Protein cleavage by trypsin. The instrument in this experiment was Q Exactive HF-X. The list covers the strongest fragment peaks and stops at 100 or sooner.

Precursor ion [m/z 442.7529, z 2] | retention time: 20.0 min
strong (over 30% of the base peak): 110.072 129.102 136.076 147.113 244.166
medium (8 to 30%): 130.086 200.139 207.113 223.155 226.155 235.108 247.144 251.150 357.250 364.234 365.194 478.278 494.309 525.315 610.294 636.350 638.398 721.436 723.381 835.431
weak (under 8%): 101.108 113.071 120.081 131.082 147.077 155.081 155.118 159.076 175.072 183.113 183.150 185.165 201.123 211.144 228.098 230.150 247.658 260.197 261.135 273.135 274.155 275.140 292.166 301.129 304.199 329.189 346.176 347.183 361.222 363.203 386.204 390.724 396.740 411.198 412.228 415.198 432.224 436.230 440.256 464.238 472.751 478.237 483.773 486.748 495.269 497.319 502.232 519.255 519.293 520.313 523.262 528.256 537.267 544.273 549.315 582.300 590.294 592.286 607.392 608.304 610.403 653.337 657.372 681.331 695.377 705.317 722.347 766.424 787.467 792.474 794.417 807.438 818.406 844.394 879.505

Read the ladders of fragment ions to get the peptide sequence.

The 2+ precursor ion, m/z 442.7529, has neutral mass 883.491 Da.

y fragments, read from the C-terminus, starting with one water and one proton (19.018):
y1 147.113: +128.095 = K
y2 260.197: +113.084 = L/I
y3 357.250: +97.053 = P
y4 520.313: +163.063 = Y
y5 657.372: +137.059 = H
Delta mass, final y ion to intact peptide (MH+): 227.13 = perhaps A + R, or L/I + N, or Q + V (order unknown)

Reading the b ions from the N-terminus, with a proton (1.007) as the start:
b ion 365.194: +364.187 = a gap, not read here
b ion 528.256: +163.062 = Y
Difference between MH+ less water and the last b ion: 338.23 = a gap, not read here

So far the sequence reads [227.13 Da]HYPLK, with masses in place of the unread parts. Mass does not tell L from I, so L stands for either.

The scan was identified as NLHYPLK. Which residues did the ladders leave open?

NL weighs 227.127, for the gap of 227.13.
Peptide mass: 883.492 Da (calculated).

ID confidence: 0.95
Peak annotations:
147.113	y1
260.197	y2
357.250	y3
520.313	y4
657.372	y5
329.189	y5^2
365.194	b3
528.256	b4
129.102	y1-H2O
130.086	y1-NH3
347.183	b3-H2O
200.139	a2
101.108	immonium K
110.072	immonium H
136.076	immonium Y